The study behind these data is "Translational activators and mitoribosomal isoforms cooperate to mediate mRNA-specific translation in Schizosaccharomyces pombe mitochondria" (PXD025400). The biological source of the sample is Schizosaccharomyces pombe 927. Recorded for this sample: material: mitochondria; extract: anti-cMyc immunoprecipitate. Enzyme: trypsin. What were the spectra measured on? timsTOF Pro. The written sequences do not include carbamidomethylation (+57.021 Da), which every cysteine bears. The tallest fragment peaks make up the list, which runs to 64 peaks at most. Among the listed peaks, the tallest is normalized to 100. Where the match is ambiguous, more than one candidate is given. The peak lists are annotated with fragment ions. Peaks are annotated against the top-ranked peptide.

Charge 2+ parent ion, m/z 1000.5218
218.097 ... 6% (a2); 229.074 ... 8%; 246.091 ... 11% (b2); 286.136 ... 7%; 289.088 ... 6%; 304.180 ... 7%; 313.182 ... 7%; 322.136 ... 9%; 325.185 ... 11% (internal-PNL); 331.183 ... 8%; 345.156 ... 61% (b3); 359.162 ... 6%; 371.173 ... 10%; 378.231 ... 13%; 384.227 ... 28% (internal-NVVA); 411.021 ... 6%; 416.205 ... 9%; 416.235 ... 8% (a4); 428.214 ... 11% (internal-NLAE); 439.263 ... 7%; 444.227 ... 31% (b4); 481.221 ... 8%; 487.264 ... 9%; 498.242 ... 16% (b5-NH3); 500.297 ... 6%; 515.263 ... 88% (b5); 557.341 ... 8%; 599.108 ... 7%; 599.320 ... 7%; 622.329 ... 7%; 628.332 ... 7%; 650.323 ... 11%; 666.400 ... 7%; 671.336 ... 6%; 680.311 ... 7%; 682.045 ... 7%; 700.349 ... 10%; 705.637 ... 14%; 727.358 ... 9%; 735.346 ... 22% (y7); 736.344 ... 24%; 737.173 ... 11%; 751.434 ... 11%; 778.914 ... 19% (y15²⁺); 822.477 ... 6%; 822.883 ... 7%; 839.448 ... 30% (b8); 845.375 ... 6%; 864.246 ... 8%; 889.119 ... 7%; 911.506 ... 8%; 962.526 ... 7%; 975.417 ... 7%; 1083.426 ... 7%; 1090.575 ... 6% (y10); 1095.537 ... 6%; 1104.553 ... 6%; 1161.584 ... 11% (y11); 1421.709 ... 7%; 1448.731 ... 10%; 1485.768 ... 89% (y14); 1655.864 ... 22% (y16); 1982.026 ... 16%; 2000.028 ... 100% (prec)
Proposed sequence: MNVVAPNLAELIGEM[Oxidation]VGAR
Match probability: 90%
Other possibilities: n/a
Modified residues: oxidation on M15
Elemental formula: C85H146N24O27S2
Monoisotopic mass: 1999.0231 Da
Intensity explained: 60%
From protein: Nucleolar protein 56 (nop56, O94514)
Location: 292-310
Protein's organism: Schizosaccharomyces pombe
Measured neutral mass: 1999.029 Da